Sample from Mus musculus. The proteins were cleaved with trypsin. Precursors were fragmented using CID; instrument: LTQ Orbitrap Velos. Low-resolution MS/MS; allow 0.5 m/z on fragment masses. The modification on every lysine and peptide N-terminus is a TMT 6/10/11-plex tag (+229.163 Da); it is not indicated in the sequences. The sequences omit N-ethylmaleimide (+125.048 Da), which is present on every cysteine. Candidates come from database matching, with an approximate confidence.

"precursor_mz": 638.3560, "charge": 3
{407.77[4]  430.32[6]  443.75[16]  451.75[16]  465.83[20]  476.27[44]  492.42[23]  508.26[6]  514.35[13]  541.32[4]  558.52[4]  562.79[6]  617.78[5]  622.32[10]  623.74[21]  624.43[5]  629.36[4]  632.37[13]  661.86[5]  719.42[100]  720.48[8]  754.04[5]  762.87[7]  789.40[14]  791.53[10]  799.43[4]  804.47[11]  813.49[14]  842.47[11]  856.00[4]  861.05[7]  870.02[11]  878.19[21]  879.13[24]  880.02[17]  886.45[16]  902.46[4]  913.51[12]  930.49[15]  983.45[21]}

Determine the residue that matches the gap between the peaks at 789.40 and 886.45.
Gap of 97.05 observed, consistent with residue mass 97.05 for proline (P).

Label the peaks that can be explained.
430.32 b6++, 443.75 y8++, 465.83 b7++, 476.27 y4, 492.42 y9++, 514.35 b8++, 541.32 b3-NH3, 562.79 b9++, 632.37 precursor-H2O+++, 661.86 b11++, 719.42 b12++, 754.04 b13-H2O++, 762.87 b13++, 789.40 y7, 804.47 b14-H2O++, 813.49 b14++, 842.47 b6-NH3, 861.05 b15-H2O++, 870.02 b15++, 886.45 y8, 913.51 b7-NH3, 930.49 b7, 983.45 y9

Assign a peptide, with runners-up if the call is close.
* TARPFGAPPPTDSTLR (prob. 99%)

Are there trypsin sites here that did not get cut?
The peptide contains none.

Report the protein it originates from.
PDZ and LIM domain protein 7 (Pdlim7, Q3TJD7), residues 115 to 130.

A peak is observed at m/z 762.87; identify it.
m/z 762.87 = b13++; the first 13 residues (TARPFGAPPPTDS), charge 2+.